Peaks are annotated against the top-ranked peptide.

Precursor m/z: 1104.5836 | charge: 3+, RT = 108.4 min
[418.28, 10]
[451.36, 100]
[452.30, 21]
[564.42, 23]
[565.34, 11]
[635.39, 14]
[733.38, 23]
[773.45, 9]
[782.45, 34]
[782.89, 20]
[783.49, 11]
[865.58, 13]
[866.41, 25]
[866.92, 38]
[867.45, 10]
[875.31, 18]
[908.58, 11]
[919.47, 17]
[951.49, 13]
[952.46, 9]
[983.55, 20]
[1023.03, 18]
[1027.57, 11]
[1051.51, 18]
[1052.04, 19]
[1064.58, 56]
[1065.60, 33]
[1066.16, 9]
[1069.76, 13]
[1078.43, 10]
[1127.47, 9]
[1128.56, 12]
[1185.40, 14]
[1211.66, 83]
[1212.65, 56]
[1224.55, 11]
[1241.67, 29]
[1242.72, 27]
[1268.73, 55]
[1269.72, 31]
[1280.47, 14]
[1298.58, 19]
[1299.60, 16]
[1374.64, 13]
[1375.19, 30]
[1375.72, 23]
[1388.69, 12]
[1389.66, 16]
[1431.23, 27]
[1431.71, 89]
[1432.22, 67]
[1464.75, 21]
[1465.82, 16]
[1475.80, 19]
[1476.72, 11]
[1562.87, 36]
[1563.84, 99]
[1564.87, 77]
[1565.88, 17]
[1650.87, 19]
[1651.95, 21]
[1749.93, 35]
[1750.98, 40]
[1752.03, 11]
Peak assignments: 451.36 is y1, 564.42 is y2, 635.39 is y3, 865.58 is y5, 1127.47 is y7, 1241.67 is y8, 1388.69 is y9, 1475.80 is y10, 1562.87 is y11, 1051.51 is y17++, 418.28 is b1, 951.49 is b5, 1064.58 is b6, 1211.66 is b7, 1268.73 is b8, 1464.75 is b10, 1563.84 is b11, 1650.87 is b12, 1749.93 is b13, 919.47 is b14++, 1431.71 is b23++, 733.38 is y4-NH3 or b10++, 875.31 is y13++ or b13++, 1224.55 is b19++ or y8-NH3, 1374.64 is b22++ or y22++, 452.30 is y1 13C, 952.46 is b5 13C, 1065.60 is b6 13C, 1212.65 is b7 13C, 1242.72 is y8 13C, 1269.72 is b8 13C, 1465.82 is b10 13C, 1476.72 is y10 13C, 1564.87 is b11 13C, 1651.95 is b12 13C, 1750.98 is b13 13C
Ranked matches:
- (+304.21)-IFQEEIFGPVVSVSSFNDFDDAIK(+304.21) [firm, 99%]
Chemical formula: C141[13C]14H233N29[15N]4O46 | Calculated monoisotopic mass: 3310.7259 Da | Cleavages seen: 17 of 23 | Source protein: Aldehyde dehydrogenase (KY5_0560, A0A291Q245) | Protein positions: 399-422 | Protein's organism: Streptomyces formicae

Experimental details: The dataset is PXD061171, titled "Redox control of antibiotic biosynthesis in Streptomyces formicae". The origin of the sample is Streptomyces formicae. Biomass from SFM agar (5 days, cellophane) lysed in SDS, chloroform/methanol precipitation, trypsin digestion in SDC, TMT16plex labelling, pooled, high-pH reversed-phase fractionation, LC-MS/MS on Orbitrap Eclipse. The proteins underwent trypsin digestion. The mass spectrometer used was Orbitrap Eclipse, with CID as the fragmentation method. The fragment scans are low resolution (about ±0.5 m/z).